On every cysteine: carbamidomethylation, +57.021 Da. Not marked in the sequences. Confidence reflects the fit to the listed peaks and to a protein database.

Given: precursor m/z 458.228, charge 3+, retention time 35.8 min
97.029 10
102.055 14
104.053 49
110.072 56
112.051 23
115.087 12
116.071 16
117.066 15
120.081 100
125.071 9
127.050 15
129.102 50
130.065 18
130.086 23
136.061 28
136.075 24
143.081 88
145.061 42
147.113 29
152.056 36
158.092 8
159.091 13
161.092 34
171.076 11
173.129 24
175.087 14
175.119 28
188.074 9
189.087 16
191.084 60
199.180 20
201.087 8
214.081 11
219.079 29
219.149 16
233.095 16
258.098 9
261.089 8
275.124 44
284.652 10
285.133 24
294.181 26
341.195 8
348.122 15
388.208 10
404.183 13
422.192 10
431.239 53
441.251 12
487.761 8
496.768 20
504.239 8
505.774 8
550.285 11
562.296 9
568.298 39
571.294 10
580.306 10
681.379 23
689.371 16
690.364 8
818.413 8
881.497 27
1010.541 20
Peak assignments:
- 147.113: y1
- 294.181: y2
- 431.239: y3
- 568.298: y4
- 284.652: y4^2+
- 681.379: y5
- 341.195: y5^2+
- 881.497: y7
- 441.251: y7^2+
- 1010.541: y8
- 505.774: y8^2+
- 571.294: y9^2+
- 145.061: b1
- 129.102: y1-H2O
- 130.086: y1-NH3
- 550.285: y4-H2O
- 496.768: y8-H2O^2+
- 214.081: b2-H2O
- 117.066: a1
- 191.084: SM-CO internal
- 219.079: SM internal
- 233.095: ME-CO internal
- 261.089: ME internal
- 275.124: HH internal
- 285.133: HF internal
- 348.122: SME internal
- 388.208: IHH internal
- 422.192: HHF internal
- 102.055: immonium E
- 104.053: immonium M
- 110.072: immonium H
- 120.081: immonium F
Suggested sequence: (carb)-TSMESLIHHFK
Estimated probability: 99%
Not ruled out: -
Modifications: carbamylation on the N-terminus
Intensity explained: 61%
Protein match: NADH dehydrogenase [ubiquinone] iron-sulfur protein 2, mitochondrial (NDUFS2, O75306)
Protein's organism: Homo sapiens

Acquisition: Organism(s): Homo sapiens. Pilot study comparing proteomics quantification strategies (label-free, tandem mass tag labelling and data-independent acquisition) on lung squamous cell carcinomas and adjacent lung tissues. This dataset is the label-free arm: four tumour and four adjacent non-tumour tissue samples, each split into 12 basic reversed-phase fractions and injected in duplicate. Experimental condition: material: lung tissue; clinical group: lung squamous cell carcinoma tumor; method: label-free LC-MS/MS, Q Exactive, basic reversed-phase fractionation; fraction: bRPLC fraction 05. Proteins were subjected to digestion with trypsin. The data were collected using HCD fragmentation.